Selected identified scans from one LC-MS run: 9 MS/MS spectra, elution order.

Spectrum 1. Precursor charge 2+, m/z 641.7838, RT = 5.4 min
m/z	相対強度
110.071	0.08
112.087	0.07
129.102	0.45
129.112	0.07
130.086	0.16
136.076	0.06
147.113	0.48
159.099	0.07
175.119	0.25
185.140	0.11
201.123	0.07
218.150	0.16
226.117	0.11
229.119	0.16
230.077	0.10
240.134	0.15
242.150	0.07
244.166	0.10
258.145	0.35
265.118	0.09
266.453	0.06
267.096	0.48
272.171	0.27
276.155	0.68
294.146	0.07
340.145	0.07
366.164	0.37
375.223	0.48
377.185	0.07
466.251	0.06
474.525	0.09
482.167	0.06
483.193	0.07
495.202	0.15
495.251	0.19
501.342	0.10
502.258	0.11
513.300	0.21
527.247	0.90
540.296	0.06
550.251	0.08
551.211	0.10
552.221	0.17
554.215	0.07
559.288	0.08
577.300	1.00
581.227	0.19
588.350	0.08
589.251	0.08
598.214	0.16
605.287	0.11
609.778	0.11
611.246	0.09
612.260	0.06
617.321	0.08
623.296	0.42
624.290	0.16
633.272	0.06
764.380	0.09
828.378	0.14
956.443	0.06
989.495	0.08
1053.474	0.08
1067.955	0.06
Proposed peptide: NDPQM(+15.99)NTGHPR
P(correct): 99%
Modifications: oxidation on M5
Error: +0.8 ppm
Species: Marchantia polymorpha
Measured neutral mass: 1281.553 Da
Interpreted peaks: H immonium 110.071, R-NH3 immonium 112.087, R immonium 129.112, y1 175.119, b2 230.077, y2 272.171, y4 466.251, y9-CH4SO 2+ 495.251, y9 2+ 527.247, precursor-NH3 2+ 633.272, y7-CH4SO 764.380, y7 828.378, y8 956.443, y9-CH4SO 989.495

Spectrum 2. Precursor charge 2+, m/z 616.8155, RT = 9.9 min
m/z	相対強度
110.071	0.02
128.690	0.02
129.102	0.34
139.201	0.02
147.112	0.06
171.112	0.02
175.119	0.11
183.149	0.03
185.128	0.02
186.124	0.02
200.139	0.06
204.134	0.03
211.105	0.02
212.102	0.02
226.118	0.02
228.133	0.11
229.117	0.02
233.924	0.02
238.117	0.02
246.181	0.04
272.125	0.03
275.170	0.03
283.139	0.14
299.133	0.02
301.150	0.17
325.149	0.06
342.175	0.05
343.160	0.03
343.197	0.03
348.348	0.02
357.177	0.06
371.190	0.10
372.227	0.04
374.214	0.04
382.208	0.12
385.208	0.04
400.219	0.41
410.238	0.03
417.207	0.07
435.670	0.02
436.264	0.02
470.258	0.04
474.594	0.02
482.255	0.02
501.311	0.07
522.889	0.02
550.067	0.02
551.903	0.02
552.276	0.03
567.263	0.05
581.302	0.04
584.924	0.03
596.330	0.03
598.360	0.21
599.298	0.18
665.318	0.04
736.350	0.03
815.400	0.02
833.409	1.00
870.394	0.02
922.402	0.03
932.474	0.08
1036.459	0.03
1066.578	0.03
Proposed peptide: DGKVPAGGTTSSR
P(correct): 90%
Modifications: none
Error: +0.6 ppm
Measured neutral mass: 1231.616 Da
Interpreted peaks: y1 175.119, int GK 186.124, int PAG 226.118, b3-H2O 283.139, b3 301.150, b4-H2O 382.208, b4 400.219, y9 2+ 417.207, y7 665.318, y8 736.350, y9-H2O 815.400, y9 833.409, y10 932.474

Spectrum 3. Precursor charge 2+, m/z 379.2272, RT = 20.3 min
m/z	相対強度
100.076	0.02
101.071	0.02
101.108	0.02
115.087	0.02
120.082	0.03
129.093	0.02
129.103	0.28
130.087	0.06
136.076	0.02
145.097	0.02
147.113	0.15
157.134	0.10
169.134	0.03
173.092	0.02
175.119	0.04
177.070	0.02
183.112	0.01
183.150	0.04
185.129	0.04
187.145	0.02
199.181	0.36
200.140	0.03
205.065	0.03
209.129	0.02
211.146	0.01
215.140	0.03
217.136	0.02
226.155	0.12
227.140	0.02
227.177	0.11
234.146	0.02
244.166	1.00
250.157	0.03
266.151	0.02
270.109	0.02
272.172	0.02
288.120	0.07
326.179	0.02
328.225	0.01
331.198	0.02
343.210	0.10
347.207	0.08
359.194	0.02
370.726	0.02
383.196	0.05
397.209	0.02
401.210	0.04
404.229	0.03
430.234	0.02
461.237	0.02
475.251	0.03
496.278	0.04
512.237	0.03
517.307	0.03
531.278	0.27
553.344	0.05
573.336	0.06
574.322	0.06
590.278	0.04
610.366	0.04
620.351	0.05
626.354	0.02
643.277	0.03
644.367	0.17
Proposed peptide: ILTADPK
P(correct): 99%
Modifications: none
Error: +2.2 ppm
Measured neutral mass: 756.440 Da
Interpreted peaks: K immonium 101.108, y1-H2O 129.103, y1-NH3 130.087, int TA-CO 145.097, y1 147.113, int TA 173.092, int LT-CO 187.145, a2 199.181, int LT 215.140, y2-H2O 226.155, y2-NH3 227.140, b2 227.177, y2 244.166, int TAD-H2O 270.109, int TAD 288.120, b3 328.225, y3 359.194, y4 430.234, b5-H2O 496.278, y5 531.278, y6-H2O 626.354, y6 644.367

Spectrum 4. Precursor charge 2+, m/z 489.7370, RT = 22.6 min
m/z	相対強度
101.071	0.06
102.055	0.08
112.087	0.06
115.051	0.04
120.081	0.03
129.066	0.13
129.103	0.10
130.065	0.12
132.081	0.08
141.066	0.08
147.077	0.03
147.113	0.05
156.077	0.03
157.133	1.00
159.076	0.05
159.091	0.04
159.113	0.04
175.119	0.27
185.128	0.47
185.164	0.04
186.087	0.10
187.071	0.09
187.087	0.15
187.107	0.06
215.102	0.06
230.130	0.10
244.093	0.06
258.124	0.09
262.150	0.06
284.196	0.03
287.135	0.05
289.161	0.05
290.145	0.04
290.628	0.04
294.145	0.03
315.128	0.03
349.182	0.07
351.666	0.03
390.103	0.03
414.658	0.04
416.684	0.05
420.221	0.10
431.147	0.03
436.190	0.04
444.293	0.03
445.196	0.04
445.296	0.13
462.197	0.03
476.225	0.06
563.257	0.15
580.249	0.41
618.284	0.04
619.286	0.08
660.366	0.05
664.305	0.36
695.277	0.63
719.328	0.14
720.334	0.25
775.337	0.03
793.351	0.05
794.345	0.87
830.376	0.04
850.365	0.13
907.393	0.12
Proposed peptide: AIVDC(+57.02)ASSR
P(correct): 99%
Modifications: carbamidomethylation on C5
Error: -0.6 ppm
Measured neutral mass: 977.459 Da
Interpreted peaks: R-NH3 immonium 112.087, int AS-H2O 141.066, a2 157.133, int AS 159.076, y1 175.119, b2 185.128, int VD-CO 187.107, int VD 215.102, y2 262.150, b3 284.196, y5 2+ 290.628, y3 349.182, y4 420.221, y5 580.249, y6 695.277, y7 794.345

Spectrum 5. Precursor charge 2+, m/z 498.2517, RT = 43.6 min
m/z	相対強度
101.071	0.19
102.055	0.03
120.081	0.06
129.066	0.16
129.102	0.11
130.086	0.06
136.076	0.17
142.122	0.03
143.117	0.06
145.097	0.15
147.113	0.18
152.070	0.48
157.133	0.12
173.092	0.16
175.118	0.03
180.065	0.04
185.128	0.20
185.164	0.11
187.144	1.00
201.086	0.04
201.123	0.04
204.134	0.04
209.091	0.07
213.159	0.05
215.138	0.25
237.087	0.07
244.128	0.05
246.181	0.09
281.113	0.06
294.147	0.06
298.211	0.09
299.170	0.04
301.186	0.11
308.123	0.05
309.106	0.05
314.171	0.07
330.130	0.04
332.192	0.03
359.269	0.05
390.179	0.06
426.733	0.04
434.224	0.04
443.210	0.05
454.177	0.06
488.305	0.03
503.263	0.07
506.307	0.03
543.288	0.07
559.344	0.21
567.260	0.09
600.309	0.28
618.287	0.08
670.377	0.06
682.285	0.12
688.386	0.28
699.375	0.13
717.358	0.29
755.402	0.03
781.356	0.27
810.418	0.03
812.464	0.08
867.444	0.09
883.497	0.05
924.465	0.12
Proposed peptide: TIVDIC(+57.02)M(+15.99)K
P(correct): 90%
Modifications: carbamidomethylation on C6 and oxidation on M7
Error: +6.1 ppm
Species: Marchantia polymorpha
Measured neutral mass: 994.489 Da
Interpreted peaks: y1-H2O 129.102, y1-NH3 130.086, y1 147.113, a2 187.144, b2 215.138, y2 294.147, y3-CH4SO 390.179, y3 454.177, y4-CH4SO 503.263, y4 567.260, y5-CH4SO 618.287, y5 682.285, y6-CH4SO 717.358, y6 781.356
Further peaks fit a co-eluting peptide: IALVGPNGAGK, charge 2, m/z 498.80; its peaks: b2 185.128, y2 204.134, b3 298.211, y4 332.192, y6 543.288, y7 600.309, y8 699.375, y9 812.464, y10 883.497

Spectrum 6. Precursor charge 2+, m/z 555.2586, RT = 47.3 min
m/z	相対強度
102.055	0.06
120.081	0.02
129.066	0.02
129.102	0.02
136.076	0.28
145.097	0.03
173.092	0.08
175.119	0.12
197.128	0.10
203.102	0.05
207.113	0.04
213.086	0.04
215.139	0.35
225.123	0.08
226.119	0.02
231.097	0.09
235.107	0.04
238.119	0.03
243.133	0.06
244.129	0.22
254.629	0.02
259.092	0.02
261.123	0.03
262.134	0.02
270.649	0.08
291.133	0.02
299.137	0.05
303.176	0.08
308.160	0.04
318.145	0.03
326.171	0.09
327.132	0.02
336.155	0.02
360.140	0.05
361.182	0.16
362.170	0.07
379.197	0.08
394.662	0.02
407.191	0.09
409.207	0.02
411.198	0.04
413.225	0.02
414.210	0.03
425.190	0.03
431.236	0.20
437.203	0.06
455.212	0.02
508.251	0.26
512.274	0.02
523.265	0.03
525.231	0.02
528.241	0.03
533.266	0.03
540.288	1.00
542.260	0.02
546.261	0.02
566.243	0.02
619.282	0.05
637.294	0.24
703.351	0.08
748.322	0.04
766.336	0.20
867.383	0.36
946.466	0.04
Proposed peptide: ELTEEFGER
P(correct): 99%
Modifications: none
Error: -0.9 ppm
Measured neutral mass: 1108.503 Da
Interpreted peaks: a1 102.055, F immonium 120.081, y1 175.119, a2 215.139, b2-H2O 225.123, b2 243.133, y4 2+ 254.629, b3-H2O 326.171, int TEE 360.140, y3 361.182, y7-H2O 2+ 425.190, b4-H2O 455.212, y4 508.251, y5-H2O 619.282, y5 637.294, y6-H2O 748.322, y6 766.336, y7 867.383

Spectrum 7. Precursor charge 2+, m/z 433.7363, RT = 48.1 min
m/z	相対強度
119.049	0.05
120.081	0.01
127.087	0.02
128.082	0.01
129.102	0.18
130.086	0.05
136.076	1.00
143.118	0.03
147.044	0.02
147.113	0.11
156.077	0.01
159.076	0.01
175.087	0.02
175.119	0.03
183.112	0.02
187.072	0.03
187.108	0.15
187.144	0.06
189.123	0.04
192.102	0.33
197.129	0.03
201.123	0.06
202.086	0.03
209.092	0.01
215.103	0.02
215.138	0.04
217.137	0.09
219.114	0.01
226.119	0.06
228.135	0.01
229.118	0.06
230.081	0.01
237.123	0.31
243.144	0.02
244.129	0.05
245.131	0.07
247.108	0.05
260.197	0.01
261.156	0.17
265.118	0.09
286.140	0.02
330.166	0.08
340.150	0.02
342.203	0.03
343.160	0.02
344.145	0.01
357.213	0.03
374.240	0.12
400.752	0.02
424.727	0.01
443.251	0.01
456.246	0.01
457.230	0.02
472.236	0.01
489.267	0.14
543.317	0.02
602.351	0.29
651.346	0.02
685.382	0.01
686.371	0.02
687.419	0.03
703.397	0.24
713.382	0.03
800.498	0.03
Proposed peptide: YTLDLNK
P(correct): 99%
Modifications: none
Error: +4.1 ppm
Measured neutral mass: 865.458 Da
Interpreted peaks: y1-H2O 129.102, y1-NH3 130.086, Y immonium 136.076, y1 147.113, int TL-CO 187.144, int TL-H2O 197.129, int LD-CO 201.123, int TL 215.138, int LN 228.135, int LD 229.118, a2 237.123, y2-H2O 243.144, y2-NH3 244.129, b2-H2O 247.108, y2 261.156, b2 265.118, int TLD 330.166, int LDL 342.203, int DLN 343.160, y3-NH3 357.213, y3 374.240, precursor-H2O 2+ 424.727, int TLDL 443.251, int LDLN 456.246, y4-NH3 472.236, y4 489.267, y5 602.351, y6-H2O 685.382, y6-NH3 686.371, y6 703.397

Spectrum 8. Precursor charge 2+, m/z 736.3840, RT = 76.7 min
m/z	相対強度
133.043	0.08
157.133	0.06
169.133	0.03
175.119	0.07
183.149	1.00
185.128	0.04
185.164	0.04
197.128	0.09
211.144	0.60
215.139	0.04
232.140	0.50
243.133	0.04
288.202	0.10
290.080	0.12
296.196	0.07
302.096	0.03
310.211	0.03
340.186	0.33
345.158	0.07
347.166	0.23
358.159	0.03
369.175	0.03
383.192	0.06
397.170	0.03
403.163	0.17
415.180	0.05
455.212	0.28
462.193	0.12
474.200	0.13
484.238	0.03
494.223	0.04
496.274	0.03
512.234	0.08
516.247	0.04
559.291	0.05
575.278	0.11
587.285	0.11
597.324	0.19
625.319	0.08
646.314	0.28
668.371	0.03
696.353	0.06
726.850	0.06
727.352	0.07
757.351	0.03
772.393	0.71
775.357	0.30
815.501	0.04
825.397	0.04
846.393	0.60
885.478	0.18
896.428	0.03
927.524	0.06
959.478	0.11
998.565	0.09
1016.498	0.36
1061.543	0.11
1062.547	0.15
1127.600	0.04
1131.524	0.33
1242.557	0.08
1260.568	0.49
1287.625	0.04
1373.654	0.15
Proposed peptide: AIC(+57.02)ELLPSGQDLR
P(correct): 99%
Modifications: carbamidomethylation on C3
Error: +2.3 ppm
Measured neutral mass: 1470.753 Da
Interpreted peaks: C(cam) immonium 133.043, a2 157.133, y1 175.119, b2 185.128, y2 288.202, b3 345.158, b4 474.200, a5 559.291, b5 587.285, y7 772.393, y8 885.478, y9 998.565, y10 1127.600, y11 1287.625

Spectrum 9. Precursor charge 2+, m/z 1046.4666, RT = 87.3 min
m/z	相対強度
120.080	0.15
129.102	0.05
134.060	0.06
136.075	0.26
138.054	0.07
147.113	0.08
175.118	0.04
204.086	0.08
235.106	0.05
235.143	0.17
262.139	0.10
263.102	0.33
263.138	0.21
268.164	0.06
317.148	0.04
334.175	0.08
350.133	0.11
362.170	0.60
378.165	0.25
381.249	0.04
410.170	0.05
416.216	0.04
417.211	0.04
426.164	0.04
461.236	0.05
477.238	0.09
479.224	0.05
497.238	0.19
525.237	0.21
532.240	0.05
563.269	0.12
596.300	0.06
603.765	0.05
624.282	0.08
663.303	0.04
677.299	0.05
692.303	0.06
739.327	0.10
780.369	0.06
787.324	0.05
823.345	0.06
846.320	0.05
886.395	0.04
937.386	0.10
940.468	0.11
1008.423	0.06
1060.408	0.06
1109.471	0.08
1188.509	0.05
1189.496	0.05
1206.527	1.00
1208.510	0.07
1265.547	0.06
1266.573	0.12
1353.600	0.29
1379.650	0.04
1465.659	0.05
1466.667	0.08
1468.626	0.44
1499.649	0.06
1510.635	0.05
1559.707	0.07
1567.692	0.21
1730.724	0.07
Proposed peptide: FDVYVDFPTANMESDVDK
P(correct): 99%
Modifications: none
Error: +2.1 ppm
Measured neutral mass: 2090.919 Da
Interpreted peaks: F immonium 120.080, y1-H2O 129.102, Y immonium 136.075, y1 147.113, a2 235.106, int VY-CO 235.143, y2 262.139, b2 263.102, int VY 263.138, a3 334.175, b3 362.170, int DVY 378.165, int FPTA 417.211, a4 497.238, b4 525.237, y5 563.269, y11 2+ 603.765, y12 2+ 677.299, y6 692.303, b6 739.327, y7 823.345, b7 886.395, y8 937.386, y9 1008.423, y10 1109.471, y11-H2O 1188.509, y11-NH3 1189.496, y11 1206.527, y12 1353.600, y13 1468.626, y14 1567.692, y15 1730.724

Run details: Species sampled: Marchantia polymorpha. Conditions of this sample: run type: fraction series; material: thallus with rhizoids; pooled conditions: Tak-1, Tak-2, Mpfer-1, Mpmri-1; extract: strong cation exchange fractionation; fraction: SCX fraction 5. Proteins were cut into peptides with trypsin. MS instrument: Q Exactive Plus | fragmentation: HCD.